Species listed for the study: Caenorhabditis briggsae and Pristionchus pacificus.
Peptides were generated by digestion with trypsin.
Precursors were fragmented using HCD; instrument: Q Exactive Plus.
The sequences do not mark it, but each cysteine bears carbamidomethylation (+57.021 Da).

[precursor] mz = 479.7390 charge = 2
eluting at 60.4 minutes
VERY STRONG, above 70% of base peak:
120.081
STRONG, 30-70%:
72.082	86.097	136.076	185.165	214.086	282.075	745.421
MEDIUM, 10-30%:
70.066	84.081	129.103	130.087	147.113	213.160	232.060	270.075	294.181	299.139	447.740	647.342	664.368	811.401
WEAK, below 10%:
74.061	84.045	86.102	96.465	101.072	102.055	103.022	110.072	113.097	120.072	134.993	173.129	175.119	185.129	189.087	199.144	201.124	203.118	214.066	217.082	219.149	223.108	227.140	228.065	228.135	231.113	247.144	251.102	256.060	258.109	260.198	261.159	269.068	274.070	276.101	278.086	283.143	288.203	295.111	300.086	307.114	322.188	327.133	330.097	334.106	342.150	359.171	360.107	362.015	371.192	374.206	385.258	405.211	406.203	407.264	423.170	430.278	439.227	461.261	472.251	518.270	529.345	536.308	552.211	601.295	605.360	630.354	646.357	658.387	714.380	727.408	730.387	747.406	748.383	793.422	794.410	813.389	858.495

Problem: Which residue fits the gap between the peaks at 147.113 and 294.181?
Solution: The gap comes to 147.068. The residue that fits is phenylalanine (F), residue mass 147.068.

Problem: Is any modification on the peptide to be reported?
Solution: Modified: yes (oxidation on M2).

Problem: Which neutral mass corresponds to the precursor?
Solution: 957.463 Da, calculated as (m/z − 1.00728) × 2.

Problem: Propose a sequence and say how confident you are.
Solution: FM(+15.99)QELFK - 99%

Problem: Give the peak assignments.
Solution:
  84.045 immonium E-H2O
  84.081 immonium K-NH3
  86.097 immonium L/I
  101.072 immonium Q
  102.055 immonium E
  120.081 immonium F
  129.103 y1-H2O
  130.087 y1-NH3
  147.113 y1
  231.113 b2-CH4SO
  294.181 y2
  295.111 b2
  359.171 b3-CH4SO
  371.192 internal QEL
  374.206 y6-CH4SO²⁺
  406.203 y6²⁺
  407.264 y3
  423.170 b3
  447.740 precursor-CH4SO²⁺
  536.308 y4
  552.211 b4
  601.295 b5-CH4SO
  646.357 y5-H2O
  647.342 y5-NH3
  664.368 y5
  747.406 y6-CH4SO
  811.401 y6
Probably mixed in: VLSEVAALR, charge 2, m/z 479.29; its peaks: y1 175.119, b2 213.160, y2 288.203, y4 430.278, y5 529.345, y6 658.387, y7 745.421